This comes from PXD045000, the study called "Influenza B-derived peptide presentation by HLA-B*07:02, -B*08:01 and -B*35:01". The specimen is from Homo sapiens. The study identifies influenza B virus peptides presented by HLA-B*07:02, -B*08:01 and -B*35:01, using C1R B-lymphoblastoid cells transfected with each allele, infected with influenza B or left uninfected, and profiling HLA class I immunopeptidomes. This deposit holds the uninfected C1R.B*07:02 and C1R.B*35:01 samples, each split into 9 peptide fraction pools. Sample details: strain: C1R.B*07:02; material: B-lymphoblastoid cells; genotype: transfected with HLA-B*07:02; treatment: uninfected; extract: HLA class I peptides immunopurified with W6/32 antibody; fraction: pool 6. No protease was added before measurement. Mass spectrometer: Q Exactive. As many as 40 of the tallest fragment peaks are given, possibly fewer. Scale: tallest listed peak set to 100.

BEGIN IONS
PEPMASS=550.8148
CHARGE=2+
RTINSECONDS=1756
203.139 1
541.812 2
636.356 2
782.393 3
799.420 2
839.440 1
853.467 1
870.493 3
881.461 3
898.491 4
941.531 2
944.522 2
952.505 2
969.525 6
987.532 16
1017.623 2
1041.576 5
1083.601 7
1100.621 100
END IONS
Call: RPRPEYVAI - 99%
PTMs: none
Elemental formula: C50H81N15O13
Calculated monoisotopic mass: 1099.6138 Da
Mass error: +1.1 ppm
Matched intensity: 80%
Backbone bonds with an ion: 5 of 8
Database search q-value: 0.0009
From protein: Tectonic-3 (TCTN3, Q6NUS6)
Species: Homo sapiens
Order not fixed by the main ion series: P2-E5
Annotation: 1100.621 is prec, 969.525 is b8, 898.491 is b7, 870.493 is a7, 782.393 is b6-17, 881.461 is b7-17, 944.522 is y8, 636.356 is b5, 541.812 is prec-18^2, 799.420 is b6, 941.531 is a8, 952.505 is b8-17, 203.139 is y2